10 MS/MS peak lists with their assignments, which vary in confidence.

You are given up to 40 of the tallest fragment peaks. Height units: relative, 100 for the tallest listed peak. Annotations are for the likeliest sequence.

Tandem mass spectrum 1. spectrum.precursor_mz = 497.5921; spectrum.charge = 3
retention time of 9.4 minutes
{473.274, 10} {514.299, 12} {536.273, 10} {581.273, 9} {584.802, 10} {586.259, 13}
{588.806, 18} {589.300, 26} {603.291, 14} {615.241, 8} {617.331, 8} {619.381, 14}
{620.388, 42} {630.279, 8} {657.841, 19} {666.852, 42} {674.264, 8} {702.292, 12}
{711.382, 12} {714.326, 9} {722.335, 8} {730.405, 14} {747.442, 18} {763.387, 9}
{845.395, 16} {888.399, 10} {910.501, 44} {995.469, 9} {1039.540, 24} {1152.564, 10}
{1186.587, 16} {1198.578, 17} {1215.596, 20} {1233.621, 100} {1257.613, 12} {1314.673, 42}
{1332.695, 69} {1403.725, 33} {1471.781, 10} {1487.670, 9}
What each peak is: 619.381 y5 | 747.442 y6 | 910.501 y7 | 1039.540 y8 | 588.806 y9^2 | 1233.621 y10 | 1332.695 y11 | 666.852 y11^2 | 1403.725 y12 | 581.273 b6 | 1257.613 b11 | 730.405 y6-NH3 | 1215.596 y10-H2O | 1314.673 y11-H2O | 657.841 y11-H2O^2 | 473.274 int(SK[Carbamidomethyl]LS) | 514.299 int(QSK[Carbamidomethyl]L)
ID: SAVGHEYQSK[Carbamidomethyl]LSK
Reliability: 65%
Also possible: SAVGHEYQSKLSK[Carbamidomethyl] (confidence 5%)
The fragments leave the site open.

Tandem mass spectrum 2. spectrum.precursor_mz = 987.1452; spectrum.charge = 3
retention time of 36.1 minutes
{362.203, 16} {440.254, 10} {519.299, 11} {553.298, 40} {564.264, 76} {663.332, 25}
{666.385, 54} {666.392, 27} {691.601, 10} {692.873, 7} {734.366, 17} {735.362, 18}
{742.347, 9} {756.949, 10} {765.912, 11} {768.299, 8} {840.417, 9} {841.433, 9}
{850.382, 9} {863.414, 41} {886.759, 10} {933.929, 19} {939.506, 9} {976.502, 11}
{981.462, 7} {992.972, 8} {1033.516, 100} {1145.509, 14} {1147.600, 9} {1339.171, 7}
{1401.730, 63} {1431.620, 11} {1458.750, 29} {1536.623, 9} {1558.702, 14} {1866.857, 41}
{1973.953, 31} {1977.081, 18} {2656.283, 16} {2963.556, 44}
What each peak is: 362.203 y4 | 564.264 y6 | 663.332 y7 | 734.366 y8 | 863.414 y9 | 976.502 y10 | 1033.516 y11 | 1401.730 y15 | 1458.750 y16 | 553.298 b6 | 666.385 b7 | 840.417 b8 | 939.506 b9 | 1558.702 b15 | 2656.283 y27-H2O | 981.462 p-NH3^3
ID: VGEPGILC[Propionamide]VDC[Carbamidomethyl]SEAGPGTLGLEAVSDSGAK
Reliability: 40%

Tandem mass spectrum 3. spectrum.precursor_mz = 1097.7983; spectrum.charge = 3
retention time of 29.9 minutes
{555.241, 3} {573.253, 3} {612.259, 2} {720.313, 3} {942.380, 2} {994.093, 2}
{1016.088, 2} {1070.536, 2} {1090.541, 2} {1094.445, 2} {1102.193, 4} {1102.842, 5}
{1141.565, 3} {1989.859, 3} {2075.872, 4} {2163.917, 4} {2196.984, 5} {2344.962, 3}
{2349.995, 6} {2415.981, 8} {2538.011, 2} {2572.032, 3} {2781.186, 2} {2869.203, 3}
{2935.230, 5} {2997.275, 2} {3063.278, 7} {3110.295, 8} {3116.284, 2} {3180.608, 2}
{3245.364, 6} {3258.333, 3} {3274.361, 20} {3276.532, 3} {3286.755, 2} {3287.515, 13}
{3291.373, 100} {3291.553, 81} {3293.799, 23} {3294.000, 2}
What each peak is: 612.259 y5 | 942.380 y8 | 2344.962 y21 | 2415.981 y22 | 2572.032 y24 | 2935.230 y27 | 3063.278 y28 | 573.253 b5 | 720.313 b6 | 1989.859 b19 | 2163.917 b21 | 2349.995 b22 | 2781.186 b26 | 3110.295 b29 | 555.241 b5-H2O | 3291.373 p
ID: DLQSEFGVATDSHHSSFGSSSWSQDTSQNY
Reliability: 90%

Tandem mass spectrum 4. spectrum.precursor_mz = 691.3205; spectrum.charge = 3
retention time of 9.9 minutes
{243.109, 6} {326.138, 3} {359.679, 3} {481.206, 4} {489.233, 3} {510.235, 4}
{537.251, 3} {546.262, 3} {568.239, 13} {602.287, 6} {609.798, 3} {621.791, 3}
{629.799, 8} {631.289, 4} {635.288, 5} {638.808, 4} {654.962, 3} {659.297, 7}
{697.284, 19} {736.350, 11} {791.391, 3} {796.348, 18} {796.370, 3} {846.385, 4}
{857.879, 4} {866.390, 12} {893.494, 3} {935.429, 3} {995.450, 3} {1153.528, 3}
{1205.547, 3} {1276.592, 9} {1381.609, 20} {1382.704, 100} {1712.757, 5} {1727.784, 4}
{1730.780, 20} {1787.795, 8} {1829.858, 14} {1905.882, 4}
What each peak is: 481.206 y4 | 568.239 y5 | 697.284 y6 | 796.348 y7 | 995.450 y9 | 1153.528 y11 | 1730.780 y17 | 1829.858 y18 | 243.109 b2 | 791.391 b8 | 1205.547 b12 | 1276.592 b13 | 638.808 b13^2 | 796.370 b16^2 | 1712.757 y17-H2O | 629.799 b13-H2O^2
ID: [Carbamidomethyl]-GQVPGHASQGTQAVESSC[Carbamidomethyl]SK
Reliability: 70%

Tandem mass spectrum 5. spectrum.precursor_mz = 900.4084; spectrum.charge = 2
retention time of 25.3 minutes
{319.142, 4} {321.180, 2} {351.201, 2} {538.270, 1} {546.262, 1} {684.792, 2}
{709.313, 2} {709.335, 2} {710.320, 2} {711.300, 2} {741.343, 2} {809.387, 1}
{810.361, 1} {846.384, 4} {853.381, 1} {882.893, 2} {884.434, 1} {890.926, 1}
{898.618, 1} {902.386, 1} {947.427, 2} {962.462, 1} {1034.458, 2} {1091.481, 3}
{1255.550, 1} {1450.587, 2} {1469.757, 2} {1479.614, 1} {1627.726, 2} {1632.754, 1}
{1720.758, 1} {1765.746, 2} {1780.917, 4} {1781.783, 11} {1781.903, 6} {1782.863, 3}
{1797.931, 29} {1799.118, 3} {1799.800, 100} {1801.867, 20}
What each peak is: 351.201 y3 | 709.313 y7 | 810.361 y8 | 947.427 y9 | 1034.458 y10 | 684.792 y13^2 | 741.343 y14^2 | 319.142 b3 | 546.262 b5 | 709.335 b6 | 853.381 b8 | 1091.481 b10 | 1799.800 p
ID: GNFLNYGSHTGDADGFK
Reliability: 90%

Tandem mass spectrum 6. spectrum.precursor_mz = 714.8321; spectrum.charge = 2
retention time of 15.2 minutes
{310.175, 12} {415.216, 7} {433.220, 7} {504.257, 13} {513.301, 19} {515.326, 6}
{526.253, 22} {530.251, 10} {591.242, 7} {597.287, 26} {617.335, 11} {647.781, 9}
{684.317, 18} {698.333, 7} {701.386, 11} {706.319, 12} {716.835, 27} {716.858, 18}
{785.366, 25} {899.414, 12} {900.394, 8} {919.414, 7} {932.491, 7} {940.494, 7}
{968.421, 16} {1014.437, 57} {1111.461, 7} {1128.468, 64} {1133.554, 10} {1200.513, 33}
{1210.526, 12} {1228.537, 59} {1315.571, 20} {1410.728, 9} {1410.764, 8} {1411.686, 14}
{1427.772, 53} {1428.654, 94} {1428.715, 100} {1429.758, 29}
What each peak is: 310.175 y2 | 526.253 y4 | 597.287 y5 | 684.317 y6 | 785.366 y7 | 899.414 y8 | 1014.437 y9 | 1228.537 y11 | 1315.571 y12 | 415.216 b4 | 530.251 b5 | 1111.461 y10-H2O | 1210.526 y11-H2O | 706.319 p-NH3^2 | 1428.654 p
ID: LSVDN[Deamidated]NTSATDYK
Reliability: 70%
Also possible: LSVDNN[Deamidated]TSATDYK (confidence 30%)
The fragments leave the site open.

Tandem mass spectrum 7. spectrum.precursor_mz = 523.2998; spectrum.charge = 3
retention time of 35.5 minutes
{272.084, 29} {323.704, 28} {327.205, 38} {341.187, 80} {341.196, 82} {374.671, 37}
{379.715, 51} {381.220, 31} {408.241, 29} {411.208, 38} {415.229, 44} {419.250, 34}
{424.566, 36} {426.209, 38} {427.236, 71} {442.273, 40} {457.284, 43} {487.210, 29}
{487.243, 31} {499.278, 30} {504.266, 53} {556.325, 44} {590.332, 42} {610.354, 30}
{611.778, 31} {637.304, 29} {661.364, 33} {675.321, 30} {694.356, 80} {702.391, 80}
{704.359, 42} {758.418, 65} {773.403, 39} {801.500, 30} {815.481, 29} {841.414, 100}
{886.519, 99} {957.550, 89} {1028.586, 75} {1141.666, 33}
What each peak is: 341.196 y2 | 702.391 y5 | 815.481 y6 | 408.241 y6^2 | 886.519 y7 | 957.550 y8 | 1028.586 y9 | 1141.666 y10 | 427.236 b4 | 327.205 int(IAAA)
ID: AINQIAAALFTIH[Carbamidomethyl]K
Reliability: 70%

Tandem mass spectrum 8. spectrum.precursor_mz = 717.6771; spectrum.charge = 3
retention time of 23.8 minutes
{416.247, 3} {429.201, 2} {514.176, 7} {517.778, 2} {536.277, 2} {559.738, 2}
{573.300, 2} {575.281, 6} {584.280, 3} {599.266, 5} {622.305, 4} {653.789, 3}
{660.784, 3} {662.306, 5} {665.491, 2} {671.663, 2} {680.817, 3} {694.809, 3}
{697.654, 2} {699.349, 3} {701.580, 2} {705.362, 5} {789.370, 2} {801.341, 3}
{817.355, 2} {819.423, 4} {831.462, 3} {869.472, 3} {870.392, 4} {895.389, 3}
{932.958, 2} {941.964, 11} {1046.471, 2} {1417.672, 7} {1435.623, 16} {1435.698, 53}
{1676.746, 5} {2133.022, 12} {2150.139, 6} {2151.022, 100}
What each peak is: 831.462 y7 | 705.362 y12^2 | 819.423 y14^2 | 514.176 b5 | 870.392 b8 | 660.784 b12^2 | 1676.746 b15 | 932.958 y16-NH3^2 | 2151.022 p
ID: GT[Dehydrated]EDELDKYSEALKDAQEK
Reliability: 15%
Also possible: GTED[Dehydrated]ELDKYSEALKDAQEK (confidence 10%); GTE[Dehydrated]DELDKYSEALKDAQEK (confidence 5%); GTEDE[Dehydrated]LDKYSEALKDAQEK (confidence 5%)
The fragments leave the site open.

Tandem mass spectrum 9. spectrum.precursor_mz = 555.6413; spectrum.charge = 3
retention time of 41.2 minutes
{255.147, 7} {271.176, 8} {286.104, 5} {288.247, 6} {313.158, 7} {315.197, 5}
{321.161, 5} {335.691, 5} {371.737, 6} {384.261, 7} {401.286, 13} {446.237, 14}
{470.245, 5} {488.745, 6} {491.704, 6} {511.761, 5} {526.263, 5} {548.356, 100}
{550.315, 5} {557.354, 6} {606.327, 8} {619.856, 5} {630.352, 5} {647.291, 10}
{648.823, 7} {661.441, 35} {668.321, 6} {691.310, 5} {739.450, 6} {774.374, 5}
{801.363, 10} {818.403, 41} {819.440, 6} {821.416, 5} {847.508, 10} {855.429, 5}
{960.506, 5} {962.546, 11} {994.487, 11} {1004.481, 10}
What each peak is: 401.286 y3 | 548.356 y4 | 661.441 y5 | 847.508 y6 | 962.546 y7 | 606.327 b5 | 818.403 b7 | 1004.481 b8 | 271.176 y2-NH3 | 384.261 y3-NH3
ID: K[Carbamidomethyl]VGYTPDWIFLLR
Reliability: 35%
Also possible: [Carbamidomethyl]-KVGYTPDWIFLLR (confidence 25%)
The fragments leave the site open.

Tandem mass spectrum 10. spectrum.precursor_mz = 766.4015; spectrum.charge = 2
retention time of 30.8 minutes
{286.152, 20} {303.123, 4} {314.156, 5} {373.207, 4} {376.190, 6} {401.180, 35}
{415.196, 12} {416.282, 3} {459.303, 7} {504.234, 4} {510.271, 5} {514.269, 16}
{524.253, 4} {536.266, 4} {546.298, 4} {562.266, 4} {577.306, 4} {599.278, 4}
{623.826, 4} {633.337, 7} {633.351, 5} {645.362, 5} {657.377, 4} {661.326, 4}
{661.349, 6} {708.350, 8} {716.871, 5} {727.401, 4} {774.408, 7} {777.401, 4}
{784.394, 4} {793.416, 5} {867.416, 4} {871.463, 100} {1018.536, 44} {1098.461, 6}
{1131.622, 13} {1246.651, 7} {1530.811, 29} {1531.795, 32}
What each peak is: 459.303 y3 | 645.362 y5 | 774.408 y6 | 871.463 y7 | 1018.536 y8 | 1131.622 y9 | 1246.651 y10 | 623.826 y10^2 | 716.871 y11^2 | 286.152 b2 | 401.180 b3 | 514.269 b4 | 661.326 b5 | 708.350 y11-NH3^2 | 633.337 a5 | 1531.795 p | 376.190 int(DLF) | 415.196 int(WDL) | 562.266 int(WDLF)
ID: VWDLFPEADK[Carbamidomethyl]VR
Reliability: 70%

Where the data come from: Sample source (organism): Mus musculus. Sample conditions: material: bone marrow myeloma cells; treatment: immunoprecipitation with anti-YBX1 antibody; extract: YBX1 immunoprecipitate, in-gel trypsin digest. enzyme=trypsin. Precursors were fragmented using CID; instrument: Q Exactive HF.